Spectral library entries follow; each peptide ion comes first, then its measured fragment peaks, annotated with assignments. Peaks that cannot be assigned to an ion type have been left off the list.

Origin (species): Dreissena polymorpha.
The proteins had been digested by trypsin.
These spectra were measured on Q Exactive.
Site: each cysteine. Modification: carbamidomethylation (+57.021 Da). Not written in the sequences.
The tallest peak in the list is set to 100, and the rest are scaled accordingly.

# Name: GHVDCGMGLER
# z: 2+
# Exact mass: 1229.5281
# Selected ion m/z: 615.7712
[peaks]
86.097 15% imm. L/I, 104.053 96% imm. M, 110.071 23% imm. H, 112.087 3% imm. R-NH3, 158.092 3% y1-NH3, 167.093 26% a2, 175.119 47% y1, 195.088 100% b2
276.145 5% b3-H2O, 294.154 15% b3, 359.173 7% GMGL internal, 409.182 6% b4, 474.262 3% y4, 587.265 8% y10^2, 662.328 8% y6, 822.357 32% y7
937.386 42% y8, 1036.453 45% y9
//
Confidence: firm

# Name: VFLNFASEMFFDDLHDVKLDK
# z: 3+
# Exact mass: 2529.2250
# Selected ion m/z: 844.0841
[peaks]
200.139 6% LN-CO internal, 217.080 11% SE internal, 219.112 6% FA internal, 219.149 100% a2, 228.134 27% LN internal, 233.165 13% FL-CO internal, 247.144 81% b2, 261.159 7% FL internal
262.141 11% y2, 270.109 8% ASE-H2O internal, 288.118 10% ASE internal, 333.154 13% NFA internal, 348.124 11% SEM internal, 360.226 6% b3, 503.321 20% y4, 602.389 17% y5
717.417 14% y6, 746.376 6% y12^2, 811.901 6% y13^2, 854.475 21% y7, 876.416 6% y14^2, 919.932 8% y15^2, 955.450 10% y16^2, 967.556 19% y8
1082.591 15% y9, 1197.616 20% y10, 1344.678 33% y11, 1491.753 28% y12, 1622.785 10% y13, 1838.852 8% y15
//
Confidence: firm